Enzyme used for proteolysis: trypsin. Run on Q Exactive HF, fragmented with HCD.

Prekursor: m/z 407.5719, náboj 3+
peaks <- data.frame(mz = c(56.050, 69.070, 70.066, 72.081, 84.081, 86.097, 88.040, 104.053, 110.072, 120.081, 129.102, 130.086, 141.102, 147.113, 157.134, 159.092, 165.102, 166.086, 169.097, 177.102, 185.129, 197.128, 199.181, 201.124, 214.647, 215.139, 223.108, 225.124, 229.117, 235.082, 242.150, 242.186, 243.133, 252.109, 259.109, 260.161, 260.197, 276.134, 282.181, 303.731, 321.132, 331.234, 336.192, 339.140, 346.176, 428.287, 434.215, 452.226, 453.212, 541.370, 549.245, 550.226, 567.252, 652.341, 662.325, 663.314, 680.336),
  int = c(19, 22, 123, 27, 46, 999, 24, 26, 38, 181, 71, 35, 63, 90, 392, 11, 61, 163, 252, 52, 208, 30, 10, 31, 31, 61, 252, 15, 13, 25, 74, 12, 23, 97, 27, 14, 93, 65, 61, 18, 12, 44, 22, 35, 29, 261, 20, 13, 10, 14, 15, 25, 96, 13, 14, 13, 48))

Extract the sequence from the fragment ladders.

The uncharged mass of the precursor at m/z 407.5719 (3+) is 1219.694 Da.

y series, C-terminal end first, starting from the mass of water plus a proton (19.018):
y1 147.113: +128.095 = K
y2 260.197: +113.084 = L/I
y3 331.234: +71.037 = A
y4 428.287: +97.053 = P
y5 541.370: +113.083 = L/I
Between the last y ion and the whole peptide (MH+): 679.33 = a gap, not read here

b ladder, read from the N-terminal end, beginning with a proton (1.007):
b2 252.109: +251.102 = a gap that may be H + N (this step gives no order)
b3 339.140: +87.031 = S
b4 452.226: +113.086 = L/I
b5 567.252: +115.026 = D
b6 680.336: +113.084 = L/I

These steps get as far as [251.102 Da]SLDLLPALK, leaving the gaps open. Read L as L or I.

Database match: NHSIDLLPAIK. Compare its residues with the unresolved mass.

NH weighs 251.102, for the gap of 251.102.
Peptide mass: 1219.692 Da (calculated).

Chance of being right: 99%
Ion assignments: 70.066 -> immonium P, 84.081 -> immonium K-NH3, 86.097 -> immonium L/I, 88.040 -> immonium D, 110.072 -> immonium H, 129.102 -> y1-H2O, 130.086 -> y1-NH3, 141.102 -> int PA-CO, 147.113 -> y1, 157.134 -> int AI-CO, 169.097 -> int PA, 185.129 -> int AI, 201.124 -> int SI, 214.647 -> y4++, 229.117 -> int ID, 235.082 -> b2-NH3, 242.186 -> y2-H2O, 252.109 -> b2, 260.197 -> y2, 282.181 -> int LPA, 321.132 -> b3-H2O, 331.234 -> y3, 339.140 -> b3, 428.287 -> y4, 434.215 -> b4-H2O, 452.226 -> b4, 453.212 -> int HSID, 541.370 -> y5, 549.245 -> b5-H2O, 550.226 -> b5-NH3, 567.252 -> b5, 652.341 -> a6, 662.325 -> b6-H2O, 663.314 -> b6-NH3, 680.336 -> b6